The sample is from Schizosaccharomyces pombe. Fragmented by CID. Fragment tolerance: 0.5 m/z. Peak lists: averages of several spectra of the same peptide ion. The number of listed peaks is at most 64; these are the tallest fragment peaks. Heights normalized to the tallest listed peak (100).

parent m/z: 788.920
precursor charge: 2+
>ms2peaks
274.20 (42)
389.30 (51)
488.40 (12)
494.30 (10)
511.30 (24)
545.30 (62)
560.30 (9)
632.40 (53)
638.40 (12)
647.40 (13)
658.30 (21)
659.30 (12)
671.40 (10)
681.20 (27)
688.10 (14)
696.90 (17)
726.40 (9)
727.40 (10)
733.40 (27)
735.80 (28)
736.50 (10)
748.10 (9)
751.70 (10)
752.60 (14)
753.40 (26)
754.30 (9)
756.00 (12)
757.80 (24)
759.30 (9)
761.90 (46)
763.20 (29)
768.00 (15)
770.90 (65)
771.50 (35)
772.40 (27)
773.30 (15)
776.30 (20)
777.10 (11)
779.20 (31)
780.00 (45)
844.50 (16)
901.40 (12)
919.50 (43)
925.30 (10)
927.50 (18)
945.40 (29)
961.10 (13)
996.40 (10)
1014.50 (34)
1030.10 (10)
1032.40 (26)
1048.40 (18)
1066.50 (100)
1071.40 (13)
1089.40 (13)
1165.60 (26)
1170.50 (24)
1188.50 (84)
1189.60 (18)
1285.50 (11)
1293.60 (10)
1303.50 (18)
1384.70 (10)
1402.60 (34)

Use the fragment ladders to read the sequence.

Precursor m/z 788.920 at 2+ works out to 1575.825 Da neutral mass.

Reading the y ions from the C-terminus, with water plus a proton (19.018) as the start:
y2 274.20: +255.18 = a mass that would fit R + V
y3 389.30: +115.10 = D
y4 488.40: +99.10 = V
y5 545.30: +56.90 = G
y6 632.40: +87.10 = S
y7 733.40: +101.00 = T
y? 919.50: +186.10 = a mass that would fit W, or A + D, or E + G, or S + V
y? 1066.50: +147.00 = F
y? 1165.60: +99.10 = V
y? 1293.60: +128.00 = K/Q
Whole peptide (MH+) minus the last y ion: 283.23 = a mass that would fit P + W

The b series goes from the N-terminus, and its starting value is a proton (1.007):
b? 511.30: +510.29 = an unassigned stretch
b? 658.30: +147.00 = F
b? 844.50: +186.20 = a mass that would fit W, or A + D, or E + G, or S + V
b? 945.40: +100.90 = T
b? 1032.40: +87.00 = S
b? 1089.40: +57.00 = G
b? 1188.50: +99.10 = V
b? 1303.50: +115.00 = D
b? 1402.60: +99.10 = V
(MH+ - H2O) less the final b ion: 156.22 = R

These steps get as far as {283.23}(K/Q)VF{186.20}TSGVDVR, leaving the gaps open.

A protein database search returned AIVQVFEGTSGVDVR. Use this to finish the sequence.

- AIV: calculated 283.190, observed 283.23
- EG: calculated 186.064, observed 186.20
Total: 1575.826 Da calculated, 1575.825 Da from the precursor.

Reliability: 0.99
Fragment assignments:
- y(2)+, 274.20
- y(3)+, 389.30
- y(4)+, 488.40
- b(5)-NH3+, 494.30
- b(5)+, 511.30
- y(5)+, 545.30
- y(6)+, 632.40
- y(12)++, 647.40
- b(6)+, 658.30
- b(6)+ 13C, 659.30
- y(13)++, 696.90
- y(7)+, 733.40
- y(14)++, 753.40
- prec-H2O++, 780.00
- b(8)+, 844.50
- y(9)-H2O+, 901.40
- y(9)+, 919.50
- b(9)-H2O+, 927.50
- b(9)+, 945.40
- b(10)-H2O+, 1014.50
- b(10)+, 1032.40
- y(10)+, 1066.50
- b(11)+, 1089.40
- y(11)+, 1165.60
- b(12)-H2O+, 1170.50
- b(12)+, 1188.50
- b(12)+ 13C, 1189.60
- b(13)-H2O+, 1285.50
- y(12)+, 1293.60
- b(13)+, 1303.50
- b(14)-H2O+, 1384.70
- b(14)+, 1402.60